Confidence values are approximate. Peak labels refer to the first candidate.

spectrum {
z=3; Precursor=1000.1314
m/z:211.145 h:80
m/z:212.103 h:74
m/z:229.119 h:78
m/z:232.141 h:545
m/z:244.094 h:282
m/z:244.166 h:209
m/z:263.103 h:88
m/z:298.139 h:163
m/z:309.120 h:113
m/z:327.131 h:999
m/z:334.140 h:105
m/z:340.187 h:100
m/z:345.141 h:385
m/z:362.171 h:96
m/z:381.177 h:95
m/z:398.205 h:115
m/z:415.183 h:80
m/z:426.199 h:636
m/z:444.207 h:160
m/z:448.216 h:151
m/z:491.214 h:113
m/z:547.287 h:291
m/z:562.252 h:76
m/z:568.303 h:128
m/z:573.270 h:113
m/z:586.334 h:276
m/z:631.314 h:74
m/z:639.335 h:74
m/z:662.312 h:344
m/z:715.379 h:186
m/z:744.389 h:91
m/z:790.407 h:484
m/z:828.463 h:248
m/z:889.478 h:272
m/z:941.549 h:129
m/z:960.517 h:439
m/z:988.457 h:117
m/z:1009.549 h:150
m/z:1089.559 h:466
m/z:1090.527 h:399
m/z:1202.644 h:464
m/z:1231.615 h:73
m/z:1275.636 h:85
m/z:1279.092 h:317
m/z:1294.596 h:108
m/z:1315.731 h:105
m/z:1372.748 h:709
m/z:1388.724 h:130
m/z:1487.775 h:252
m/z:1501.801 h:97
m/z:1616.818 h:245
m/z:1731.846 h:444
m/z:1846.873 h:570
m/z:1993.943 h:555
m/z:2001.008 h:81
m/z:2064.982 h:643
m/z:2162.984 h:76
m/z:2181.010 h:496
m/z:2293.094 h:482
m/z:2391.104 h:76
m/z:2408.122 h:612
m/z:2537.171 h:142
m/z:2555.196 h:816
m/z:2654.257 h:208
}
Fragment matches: 229.119 internal DL, 232.141 y2, 244.094 b3, 263.103 internal FD, 327.131 b4-H2O, 334.140 internal DAF, 345.141 b4, 362.171 internal VFD, 415.183 internal DLDA, 426.199 b5-H2O, 444.207 b5, 448.216 y4, 491.214 internal FDLD, 547.287 y5, 573.270 b6-H2O, 662.312 y6, 744.389 y14²⁺, 790.407 y7, 889.478 y8, 960.517 y9, 1089.559 y10, 1202.644 y11, 1315.731 y12, 1372.748 y13, 1487.775 y14, 1616.818 y15, 1731.846 y16, 1846.873 y17, 1993.943 y18, 2064.982 y19, 2162.984 y20-NH3, 2293.094 y21, 2391.104 y22-NH3, 2408.122 y22, 2537.171 y23-H2O, 2555.196 y23, 2654.257 y24
Assignment: DGATVFDLDAFDDEDGLIEAVKDVTDGR
Posterior probability: 0.99
Next best: none found
Modifications: none | Monoisotopic mass: 2997.3727 Da | Mass error: -0.1 ppm | Backbone bonds with an ion: 22 of 27 | Protein: Formaldehyde dismutase (fdm1, A0ABY3YVS7) | Residues: 222-249 | Organism: Streptomyces rimosus | Precursor neutral mass: 2997.372 Da | Order taken from the database: D1-A3, L8-D9, T25-D26, G27-R28

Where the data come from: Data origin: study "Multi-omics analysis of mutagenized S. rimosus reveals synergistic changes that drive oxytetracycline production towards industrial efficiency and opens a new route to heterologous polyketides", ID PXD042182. The sample was taken from Streptomyces rimosus subsp. rimosus. Sample details: material: cells. Proteins were subjected to digestion with trypsin. Spectrometer: Q Exactive HF. Where isotope peaks gave a fragment's charge, it was converted to its singly charged m/z.